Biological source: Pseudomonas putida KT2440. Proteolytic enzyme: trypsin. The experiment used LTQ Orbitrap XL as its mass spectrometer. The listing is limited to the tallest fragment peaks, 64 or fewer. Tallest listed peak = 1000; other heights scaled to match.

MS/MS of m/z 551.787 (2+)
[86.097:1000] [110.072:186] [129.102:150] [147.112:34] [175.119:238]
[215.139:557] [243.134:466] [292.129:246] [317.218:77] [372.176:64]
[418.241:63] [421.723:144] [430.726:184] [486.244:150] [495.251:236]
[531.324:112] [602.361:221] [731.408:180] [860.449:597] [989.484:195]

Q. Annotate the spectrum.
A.
mz,ion
175.119,y1
418.241,y3
531.324,y4
602.361,y5
731.408,y6
860.449,y7
430.726,y7^2
989.484,y8
495.251,y8^2
243.134,b2
372.176,b3
421.723,y7-18^2
486.244,y8-18^2
215.139,a2
86.097,L/I immonium

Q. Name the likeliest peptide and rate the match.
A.
- IEEEALKDR	almost certain

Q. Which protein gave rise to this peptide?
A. Ribonuclease E (rne, Q88LM4), residues 424 to 432.

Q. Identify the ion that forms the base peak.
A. What appears at m/z 86.097 is L/I immonium, namely the immonium ion of leucine or isoleucine.